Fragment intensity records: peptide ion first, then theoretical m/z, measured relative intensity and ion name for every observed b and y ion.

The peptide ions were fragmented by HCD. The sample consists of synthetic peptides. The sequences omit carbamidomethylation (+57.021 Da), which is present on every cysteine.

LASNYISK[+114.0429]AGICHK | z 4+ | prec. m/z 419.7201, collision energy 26
147.113:4 "y1"
185.128:9 "b2"
229.120:18 "y6+++"
272.160:1 "b3"
284.172:4 "y2"
307.658:1 "y5++"
343.176:1 "y6++"
376.538:1 "y9+++"
386.203:9 "b4"
430.892:1 "y10+++"
444.202:9 "y3"
464.245:8 "y7++"
497.917:1 "y12+++"
507.761:100 "y8++"
521.596:2 "y13+++"
549.267:22 "b5"
557.286:2 "y4"
564.303:22 "y9++"
614.308:16 "y5"
645.835:15 "y10++"
685.345:28 "y6"
702.856:8 "y11++"
746.372:4 "y12++"
927.483:2 "y7"
1014.515:3 "y8"

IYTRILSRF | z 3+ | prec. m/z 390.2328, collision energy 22
277.155:2 "b2"
409.219:1 "y3"
446.772:45 "y7++"
528.303:100 "y8++"

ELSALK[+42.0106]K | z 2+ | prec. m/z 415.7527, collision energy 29
147.113:10 "y1"
243.134:7 "b2"
251.173:2 "y4++"
294.689:7 "y5++"
317.218:57 "y2"
430.302:72 "y3"
501.340:36 "y4"
588.372:100 "y5"
701.456:3 "y6"

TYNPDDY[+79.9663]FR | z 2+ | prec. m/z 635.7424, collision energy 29
175.119:3 "y1"
265.118:27 "b2"
322.187:3 "y2"
379.161:6 "b3"
446.665:30 "y6++"
503.687:11 "y7++"
565.217:6 "y3"
680.244:12 "y4"
795.271:13 "y5"
892.324:100 "y6"
1006.367:37 "y7"

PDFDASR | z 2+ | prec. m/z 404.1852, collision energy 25
175.119:3 "y1"
213.087:35 "b2"
262.151:3 "y2"
333.188:21 "y3"
360.155:4 "b3"
448.215:20 "y4"
475.182:5 "b4"
595.283:73 "y5"
710.310:100 "y6"

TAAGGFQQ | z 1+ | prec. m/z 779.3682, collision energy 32
147.076:23 "y1"
173.092:23 "b2"
244.129:15 "b3"
275.135:100 "y2"
358.172:25 "b5"
422.203:28 "y3"
505.241:28 "b6"
607.283:17 "y6"

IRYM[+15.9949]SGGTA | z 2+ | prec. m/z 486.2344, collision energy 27
191.103:52 "y2"
248.124:8 "y3"
270.192:21 "b2"
362.676:18 "b6++"
391.187:10 "b7++"
441.711:64 "b8++"
580.291:30 "b4"
667.323:29 "b5"
724.345:62 "b6"
781.366:100 "b7"
882.414:40 "b8"

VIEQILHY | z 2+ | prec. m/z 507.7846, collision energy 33
182.081:10 "y1"
213.160:38 "b2"
319.140:100 "y2"
342.202:2 "b3"
432.224:33 "y3"
458.250:2 "y7++"
470.261:2 "b4"
545.308:14 "y4"
673.367:15 "y5"
802.409:66 "y6"
915.493:16 "y7"

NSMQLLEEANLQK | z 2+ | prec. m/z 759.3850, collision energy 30
147.113:11 "y1"
202.082:38 "b2"
275.171:15 "y2"
333.123:40 "b3"
388.255:13 "y3"
461.181:28 "b4"
502.298:20 "y4"
573.336:25 "y5"
574.265:20 "b5"
658.848:1 "y11++"
687.349:6 "b6"
702.378:35 "y6"
831.421:82 "y7"
944.505:100 "y8"
1057.589:79 "y9"
1185.647:32 "y10"
1243.599:1 "b11"
1316.688:9 "y11"

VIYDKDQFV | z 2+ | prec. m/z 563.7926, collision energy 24
118.086:3 "y1"
213.160:39 "b2"
265.155:6 "y2"
376.223:2 "b3"
431.719:2 "b7++"
457.716:5 "y7++"
491.250:6 "b4"
505.253:4 "b8++"
514.258:3 "y8++"
636.335:3 "y5"
751.362:10 "y6"
862.430:10 "b7"
914.425:100 "y7"
1009.499:6 "b8"
1027.510:5 "y8"